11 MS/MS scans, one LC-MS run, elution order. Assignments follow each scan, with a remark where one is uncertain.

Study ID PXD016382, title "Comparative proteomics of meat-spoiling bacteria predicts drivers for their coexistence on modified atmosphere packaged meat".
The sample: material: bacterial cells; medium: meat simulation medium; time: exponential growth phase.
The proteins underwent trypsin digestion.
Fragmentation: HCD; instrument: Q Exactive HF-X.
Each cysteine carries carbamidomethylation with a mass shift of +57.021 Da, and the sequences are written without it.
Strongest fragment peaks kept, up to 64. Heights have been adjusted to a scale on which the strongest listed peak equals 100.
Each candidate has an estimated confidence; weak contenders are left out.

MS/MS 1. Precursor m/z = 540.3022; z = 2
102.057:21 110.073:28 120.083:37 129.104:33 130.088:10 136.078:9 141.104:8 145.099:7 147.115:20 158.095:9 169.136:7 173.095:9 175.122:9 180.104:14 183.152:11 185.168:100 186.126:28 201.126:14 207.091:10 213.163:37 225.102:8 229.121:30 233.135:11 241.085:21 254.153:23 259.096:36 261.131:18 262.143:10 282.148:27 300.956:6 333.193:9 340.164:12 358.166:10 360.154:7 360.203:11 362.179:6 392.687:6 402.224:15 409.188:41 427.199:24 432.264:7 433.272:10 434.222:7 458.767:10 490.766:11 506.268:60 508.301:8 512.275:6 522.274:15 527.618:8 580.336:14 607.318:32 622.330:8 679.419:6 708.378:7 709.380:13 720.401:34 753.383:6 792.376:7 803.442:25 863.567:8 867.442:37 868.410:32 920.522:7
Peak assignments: 147.12 [y1+ +K], 262.14 [y2+ +D], 506.27 [y4+ +PF], 607.32 [y5+ +T], 720.40 [y6+ +I], 867.44 [y7+ +M[+15.9949]], 434.22 [y7++], 490.77 [y8++ +L], 213.16 [b2+ +VL], 360.20 [b3+ +M[+15.9949]], 129.10 [y1-H2O+], 130.09 [y1-NH3+], 803.44 [y7-CH4SO+], 402.22 [y7-CH4SO++], 458.77 [y8-CH4SO++], 185.17 [a2+], 508.30 [parent-CH4SO++], 362.18 [internal M[+15.9949]IT], 120.08 [F immonium]
ID: VLM[+15.9949]ITPFDK
Probability correct: 0.99
Could also be: none
PTMs: oxidation on M3; Theoretical neutral mass: 1078.5733 Da; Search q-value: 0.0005; Protein: Ribosome-recycling factor (frr, A0A2R8A0F8); Order not fixed by the main ion series: P6-F7

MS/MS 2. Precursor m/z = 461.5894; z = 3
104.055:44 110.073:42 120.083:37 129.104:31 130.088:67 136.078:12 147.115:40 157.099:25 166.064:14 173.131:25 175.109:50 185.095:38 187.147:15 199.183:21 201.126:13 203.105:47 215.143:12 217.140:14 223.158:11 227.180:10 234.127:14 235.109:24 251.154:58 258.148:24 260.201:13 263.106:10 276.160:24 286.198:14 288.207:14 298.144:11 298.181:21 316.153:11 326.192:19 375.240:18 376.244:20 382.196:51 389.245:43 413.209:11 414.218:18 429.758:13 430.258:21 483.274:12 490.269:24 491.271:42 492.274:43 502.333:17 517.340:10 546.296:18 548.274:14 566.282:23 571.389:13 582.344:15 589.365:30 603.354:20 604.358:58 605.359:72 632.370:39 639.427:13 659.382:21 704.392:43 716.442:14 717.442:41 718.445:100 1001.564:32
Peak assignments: 147.12 [y1+ +K], 276.16 [y2+ +E], 389.25 [y3+ +L], 502.33 [y4+ +L], 589.37 [y5+ +S], 704.39 [y6+ +D], 1001.56 [y9+ +PSI], 382.20 [b3+ +MLH], 566.28 [b5+ +PS], 129.10 [y1-H2O+], 130.09 [y1-NH3+], 258.15 [y2-H2O+], 548.27 [b5-H2O+], 217.14 [a2+], 298.14 [internal SID-H2O], 298.18 [internal PSI], 316.15 [internal SID], 413.21 [internal PSID], 104.06 [M immonium], 110.07 [H immonium]
ID: MLHPSIDSLLEK
Probability correct: 0.99
Could also be: none
PTMs: none; Theoretical neutral mass: 1381.7275 Da; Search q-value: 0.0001; Protein: DNA-directed RNA polymerase subunit omega (rpoZ, A0A2R8A1B2); Order not fixed by the main ion series: M1-H3, P4-S5

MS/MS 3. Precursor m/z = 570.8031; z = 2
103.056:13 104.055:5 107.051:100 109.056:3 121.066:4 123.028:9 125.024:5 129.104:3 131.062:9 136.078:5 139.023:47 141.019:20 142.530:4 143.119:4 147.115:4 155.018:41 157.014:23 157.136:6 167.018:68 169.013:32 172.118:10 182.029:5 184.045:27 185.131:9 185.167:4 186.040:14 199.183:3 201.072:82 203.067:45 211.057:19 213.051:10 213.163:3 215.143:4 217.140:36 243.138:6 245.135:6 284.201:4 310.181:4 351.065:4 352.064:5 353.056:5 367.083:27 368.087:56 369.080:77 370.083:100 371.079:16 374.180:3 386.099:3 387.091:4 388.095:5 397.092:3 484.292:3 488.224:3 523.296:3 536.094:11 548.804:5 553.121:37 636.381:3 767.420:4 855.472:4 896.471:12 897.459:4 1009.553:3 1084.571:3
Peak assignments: 147.12 [y1+ +K], 310.18 [y2+ +Y], 523.30 [y4+ +NV], 636.38 [y5+ +L], 767.42 [y6+ +M], 896.47 [y7+ +E], 1009.55 [y8+ +I], 245.14 [b2+ +MI], 374.18 [b3+ +E], 129.10 [y1-H2O+], 217.14 [a2+], 104.06 [M immonium], 136.08 [Y immonium]
ID: MIEMLNVYK
Probability correct: 0.90
Could also be: none
PTMs: none; Theoretical neutral mass: 1139.5719 Da; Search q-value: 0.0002; Protein: Cell division ATP-binding protein FtsE (ftsE, A0A2R7ZY26); Order not fixed by the main ion series: N6-V7

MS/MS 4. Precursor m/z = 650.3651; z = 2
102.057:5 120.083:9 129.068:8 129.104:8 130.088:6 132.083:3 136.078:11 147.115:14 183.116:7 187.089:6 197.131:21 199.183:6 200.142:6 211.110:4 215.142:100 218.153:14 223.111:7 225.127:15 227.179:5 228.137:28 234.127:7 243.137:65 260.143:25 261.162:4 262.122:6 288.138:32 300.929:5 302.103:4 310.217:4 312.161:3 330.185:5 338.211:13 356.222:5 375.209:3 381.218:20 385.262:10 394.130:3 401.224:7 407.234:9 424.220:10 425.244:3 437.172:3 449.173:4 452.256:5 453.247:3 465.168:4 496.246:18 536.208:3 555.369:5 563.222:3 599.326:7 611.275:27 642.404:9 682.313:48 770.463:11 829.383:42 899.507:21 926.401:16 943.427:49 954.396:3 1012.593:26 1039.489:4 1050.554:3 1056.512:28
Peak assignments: 385.26 [y3+ +PIR], 555.37 [y5+ +GL], 642.40 [y6+ +S], 770.46 [y7+ +Q], 899.51 [y8+ +E], 1012.59 [y9+ +I], 288.14 [b2+ +TW], 401.22 [b3+ +I], 260.14 [a2+], 102.06 [E immonium]
ID: TWIEQSGLPIR
Probability correct: 0.99
Could also be: none
PTMs: none; Theoretical neutral mass: 1298.6983 Da; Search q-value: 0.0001; Order not fixed by the main ion series: T1-W2, G7-L8, P9-R11
Likely co-fragmented peptide: ELLNFADDYAK (2+, m/z 649.83): 147.12 [y1+], 218.15 [y2+], 243.14 [b2+], 356.22 [b3+], 381.22 [y3+], 496.25 [y4+], 611.28 [y5+], 682.31 [y6+], 829.38 [y7+], 943.43 [y8+], 1056.51 [y9+]

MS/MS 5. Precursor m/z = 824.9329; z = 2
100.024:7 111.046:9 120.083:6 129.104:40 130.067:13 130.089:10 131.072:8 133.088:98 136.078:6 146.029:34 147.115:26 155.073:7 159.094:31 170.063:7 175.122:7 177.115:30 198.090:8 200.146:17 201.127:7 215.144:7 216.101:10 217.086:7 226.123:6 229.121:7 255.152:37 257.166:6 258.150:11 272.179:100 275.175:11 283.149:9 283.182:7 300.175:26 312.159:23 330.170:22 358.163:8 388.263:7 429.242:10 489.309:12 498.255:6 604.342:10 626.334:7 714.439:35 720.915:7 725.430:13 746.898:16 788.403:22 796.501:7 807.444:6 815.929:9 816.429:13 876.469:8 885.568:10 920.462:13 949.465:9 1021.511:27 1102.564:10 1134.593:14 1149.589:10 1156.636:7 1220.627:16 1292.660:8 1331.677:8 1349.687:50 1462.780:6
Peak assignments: 147.12 [y1+ +K], 949.47 [y8+], 1149.59 [y10+ +TV], 1220.63 [y11+ +A], 217.09 [b2+ +DT], 330.17 [b3+ +I], 429.24 [b4+ +V], 129.10 [y1-H2O+], 130.09 [y1-NH3+], 312.16 [b3-H2O+], 815.93 [parent-H2O++], 120.08 [F immonium], 816.43 [parent-H2O++ M+1]
ID: DTIVATVM[+15.9949]SNLGFHK
Probability correct: 0.90
Could also be: none
PTMs: oxidation on M8; Theoretical neutral mass: 1647.8290 Da; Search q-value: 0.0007; Order not fixed by the main ion series: D1-T2, T6-V7, M8-H14

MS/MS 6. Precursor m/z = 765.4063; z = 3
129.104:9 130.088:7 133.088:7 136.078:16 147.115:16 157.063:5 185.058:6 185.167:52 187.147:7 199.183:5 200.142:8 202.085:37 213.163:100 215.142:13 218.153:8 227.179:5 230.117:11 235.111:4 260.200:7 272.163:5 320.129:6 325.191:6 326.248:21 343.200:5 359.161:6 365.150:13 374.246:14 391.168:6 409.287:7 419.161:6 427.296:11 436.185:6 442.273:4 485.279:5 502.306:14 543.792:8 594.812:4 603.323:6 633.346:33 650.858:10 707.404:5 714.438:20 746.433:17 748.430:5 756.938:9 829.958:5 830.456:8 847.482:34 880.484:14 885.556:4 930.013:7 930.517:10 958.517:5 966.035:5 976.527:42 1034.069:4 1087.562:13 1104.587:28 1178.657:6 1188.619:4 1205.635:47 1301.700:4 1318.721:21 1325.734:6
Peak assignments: 147.12 [y1+ +K], 218.15 [y2+ +A], 1178.66 [y10+], 1325.73 [y11+ +F], 829.96 [y14++ +GLY], 880.48 [y15++ +T], 930.01 [y16++ +V], 202.09 [b2+ +SN], 365.15 [b3+ +Y], 436.19 [b4+ +A], 129.10 [y1-H2O+], 130.09 [y1-NH3+], 200.14 [y2-H2O+], 442.27 [y4-H2O+], 185.06 [b2-NH3+], 419.16 [b4-NH3+], 136.08 [Y immonium], 830.46 [y14++ M+1], 930.52 [y16++ M+1]
ID: SNYAVTGLYFYDNKVVEIAK
Probability correct: 0.90
Could also be: none
PTMs: none; Theoretical neutral mass: 2293.1630 Da; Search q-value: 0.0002; Order not fixed by the main ion series: S1-N2, G7-Y9, Y11-I18
Likely co-fragmented peptide: VLLTQETIMQNLK (2+, m/z 765.94): 213.16 [b2+], 260.20 [y2+], 326.25 [b3+], 374.25 [y3+], 427.30 [b4+], 502.31 [y4+], 633.35 [y5+], 746.43 [y6+], 847.48 [y7+], 976.53 [y8+], 1104.59 [y9+], 1205.64 [y10+], 1318.72 [y11+]

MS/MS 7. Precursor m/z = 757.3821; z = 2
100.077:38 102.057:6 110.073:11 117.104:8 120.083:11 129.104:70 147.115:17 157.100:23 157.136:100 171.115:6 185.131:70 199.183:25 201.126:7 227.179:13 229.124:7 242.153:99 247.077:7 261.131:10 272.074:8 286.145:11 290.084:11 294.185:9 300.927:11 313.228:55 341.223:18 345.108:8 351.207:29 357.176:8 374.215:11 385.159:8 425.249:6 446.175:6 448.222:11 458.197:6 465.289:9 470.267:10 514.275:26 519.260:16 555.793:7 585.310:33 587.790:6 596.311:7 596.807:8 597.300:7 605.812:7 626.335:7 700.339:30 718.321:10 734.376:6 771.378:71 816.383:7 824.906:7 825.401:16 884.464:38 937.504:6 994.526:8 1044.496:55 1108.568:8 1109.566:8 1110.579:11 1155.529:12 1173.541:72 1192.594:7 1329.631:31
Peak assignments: 147.12 [y1+ +K], 294.19 [y2+ +F], 351.21 [y3+ +G], 514.28 [y4+ +Y], 585.31 [y5+ +A], 700.34 [y6+ +D], 771.38 [y7+ +A], 884.46 [y8+ +I], 1044.50 [y9+ +C], 1173.54 [y10+ +E], 1329.63 [y12+ +GV], 185.13 [b2+ +AL], 242.15 [b3+ +G], 341.22 [b4+ +V], 470.27 [b5+ +E], 129.10 [y1-H2O+], 1155.53 [y10-H2O+], 157.14 [a2+], 313.23 [a4+], 157.10 [internal GV], 171.12 [internal LG], 272.07 [internal EC-H2O], 286.15 [internal GVE], 290.08 [internal EC], 446.18 [internal GVEC], 102.06 [E immonium], 120.08 [F immonium]
ID: ALGVECIADAYGFK
Probability correct: 0.99
Could also be: none
PTMs: only the fixed ones; Theoretical neutral mass: 1512.7283 Da; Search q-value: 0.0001; Order not fixed by the main ion series: A1-L2

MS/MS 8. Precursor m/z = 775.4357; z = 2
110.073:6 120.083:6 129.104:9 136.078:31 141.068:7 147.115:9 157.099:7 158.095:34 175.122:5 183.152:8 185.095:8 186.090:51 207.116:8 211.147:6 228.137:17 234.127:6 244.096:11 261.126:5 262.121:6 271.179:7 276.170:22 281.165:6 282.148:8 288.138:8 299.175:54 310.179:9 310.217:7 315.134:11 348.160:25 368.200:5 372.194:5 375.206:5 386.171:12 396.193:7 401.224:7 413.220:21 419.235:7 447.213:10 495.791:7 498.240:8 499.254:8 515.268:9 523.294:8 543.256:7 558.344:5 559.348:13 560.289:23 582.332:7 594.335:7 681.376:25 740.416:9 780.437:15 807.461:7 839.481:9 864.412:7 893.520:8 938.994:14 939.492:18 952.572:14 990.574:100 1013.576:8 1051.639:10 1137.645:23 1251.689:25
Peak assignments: 147.12 [y1+ +K], 310.18 [y2+ +Y], 523.29 [y4+ +NV], 594.34 [y5+ +A], 780.44 [y7+ +VS], 893.52 [y8+ +I], 990.57 [y9+ +P], 495.79 [y9++], 1137.65 [y10+ +F], 1251.69 [y11+ +N], 186.09 [b2+ +NA], 299.18 [b3+ +L], 413.22 [b4+ +N], 560.29 [b5+ +F], 129.10 [y1-H2O+], 281.17 [b3-H2O+], 282.15 [b3-NH3+], 396.19 [b4-NH3+], 158.10 [a2+], 271.18 [a3+], 183.15 [internal PI-CO], 211.15 [internal PI], 228.14 [internal LN], 234.13 [internal NF-CO], 262.12 [internal NF], 310.22 [internal PIV], 372.19 [internal VSAN], 375.21 [internal LNF], 582.33 [internal PIVSAN], 120.08 [F immonium], 136.08 [Y immonium]
ID: NALNFPIVSANVYK
Probability correct: 0.99
Could also be: none
PTMs: none; Theoretical neutral mass: 1548.8300 Da; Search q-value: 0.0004; Order not fixed by the main ion series: N1-A2, V8-S9, N11-V12
Likely co-fragmented peptide: NEAALVLVHVIDTR (2+, m/z 775.45): 175.12 [y1+], 244.10 [b2+], 276.17 [y2+], 315.13 [b3+], 386.17 [b4+], 499.25 [b5+], 740.42 [y6+], 839.48 [y7+], 952.57 [y8+], 1051.64 [y9+]

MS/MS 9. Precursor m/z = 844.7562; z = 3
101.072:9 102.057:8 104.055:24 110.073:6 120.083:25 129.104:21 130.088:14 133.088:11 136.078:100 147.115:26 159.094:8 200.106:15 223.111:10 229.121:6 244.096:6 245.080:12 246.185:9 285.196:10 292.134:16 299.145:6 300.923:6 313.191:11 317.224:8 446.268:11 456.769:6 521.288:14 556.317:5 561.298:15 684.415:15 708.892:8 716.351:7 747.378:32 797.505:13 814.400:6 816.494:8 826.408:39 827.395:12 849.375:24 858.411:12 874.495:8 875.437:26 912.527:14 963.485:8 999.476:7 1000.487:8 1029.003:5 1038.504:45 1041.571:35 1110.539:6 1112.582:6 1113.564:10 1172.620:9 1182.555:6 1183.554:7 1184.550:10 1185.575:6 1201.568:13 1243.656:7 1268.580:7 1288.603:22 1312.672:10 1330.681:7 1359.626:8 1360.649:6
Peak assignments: 1268.58 [y11+], 814.40 [y14++ +FVL], 1029.00 [y18++], 1110.54 [y19++ +Y], 200.11 [b3+ +AAG], 313.19 [b4+ +L], 285.20 [a4+], 110.07 [H immonium], 120.08 [F immonium], 136.08 [Y immonium]
ID: AAGLYDNTVFVLYGDHYGISNSR
Probability correct: 0.60
Could also be: none

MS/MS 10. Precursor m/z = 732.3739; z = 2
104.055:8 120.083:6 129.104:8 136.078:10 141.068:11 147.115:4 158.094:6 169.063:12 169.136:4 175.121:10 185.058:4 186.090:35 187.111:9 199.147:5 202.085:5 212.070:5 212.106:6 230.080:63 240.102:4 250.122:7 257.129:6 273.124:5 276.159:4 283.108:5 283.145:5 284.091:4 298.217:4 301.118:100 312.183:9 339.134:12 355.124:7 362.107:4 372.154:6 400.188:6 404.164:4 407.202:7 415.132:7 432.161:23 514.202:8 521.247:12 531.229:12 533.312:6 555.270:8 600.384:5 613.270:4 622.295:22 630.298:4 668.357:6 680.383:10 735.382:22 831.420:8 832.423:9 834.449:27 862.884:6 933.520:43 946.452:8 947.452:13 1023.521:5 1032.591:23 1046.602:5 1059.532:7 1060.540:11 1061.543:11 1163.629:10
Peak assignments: 147.12 [y1+ +K], 276.16 [y2+ +E], 407.20 [y3+ +M], 521.25 [y4+ +N], 622.30 [y5+ +T], 735.38 [y6+ +I], 834.45 [y7+ +V], 933.52 [y8+ +V], 1032.59 [y9+ +V], 1163.63 [y10+ +M], 230.08 [b2+ +DN], 301.12 [b3+ +A], 432.16 [b4+ +M], 531.23 [b5+ +V], 630.30 [b6+ +V], 129.10 [y1-H2O+], 212.07 [b2-H2O+], 283.11 [b3-H2O+], 284.09 [b3-NH3+], 415.13 [b4-NH3+], 514.20 [b5-NH3+], 613.27 [b6-NH3+], 202.09 [a2+], 273.12 [a3+], 404.16 [a4+], 199.15 [internal VV], 298.22 [internal VVV], 104.06 [M immonium]
ID: DNAMVVVITNMEK
Probability correct: 0.99
Could also be: none
PTMs: none; Theoretical neutral mass: 1462.7160 Da; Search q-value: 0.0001; Protein: PTS N-acetylglucosamine transporter subunit IIABC (CKN69_05690, A0A5E9H5C4); Order not fixed by the main ion series: D1-N2
Likely co-fragmented peptide: ANADVSDMDDVLDYLNEHR (3+, m/z 731.33): 175.12 [y1+], 186.09 [b2+], 257.13 [b3+], 312.18 [y2+], 372.15 [b4+], 555.27 [y4+], 668.36 [y5+], 831.42 [y6+], 946.45 [y7+], 1059.53 [y8+]

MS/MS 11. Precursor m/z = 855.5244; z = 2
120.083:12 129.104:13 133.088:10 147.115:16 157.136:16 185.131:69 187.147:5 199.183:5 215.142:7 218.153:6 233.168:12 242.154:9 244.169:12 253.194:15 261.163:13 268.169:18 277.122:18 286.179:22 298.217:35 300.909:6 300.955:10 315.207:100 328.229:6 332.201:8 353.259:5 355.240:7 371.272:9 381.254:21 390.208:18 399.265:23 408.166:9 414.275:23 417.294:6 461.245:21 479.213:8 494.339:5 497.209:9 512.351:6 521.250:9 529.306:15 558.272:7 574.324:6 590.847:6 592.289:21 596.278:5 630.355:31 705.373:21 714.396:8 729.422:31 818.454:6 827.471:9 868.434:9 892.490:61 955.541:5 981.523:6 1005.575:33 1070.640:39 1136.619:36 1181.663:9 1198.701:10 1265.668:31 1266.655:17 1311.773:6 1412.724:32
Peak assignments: 147.12 [y1+ +K], 244.17 [y2+ +P], 1070.64 [y10+], 1198.70 [y11+ +Q], 1311.77 [y12+ +I], 185.13 [b2+ +LA], 286.18 [b3+ +T], 399.27 [b4+ +L], 512.35 [b5+ +I], 129.10 [y1-H2O+], 1181.66 [y11-NH3+], 590.85 [y11-H2O++], 268.17 [b3-H2O+], 381.25 [b4-H2O+], 494.34 [b5-H2O+], 157.14 [a2+], 371.27 [a4+], 328.23 [internal TLI], 355.24 [internal LIQ], 120.08 [F immonium]
ID: LATLIQPADAVFLLPK
Probability correct: 0.90
Could also be: none
PTMs: none; Theoretical neutral mass: 1709.0127 Da; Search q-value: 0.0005; Order not fixed by the main ion series: L1-A2, P7-L14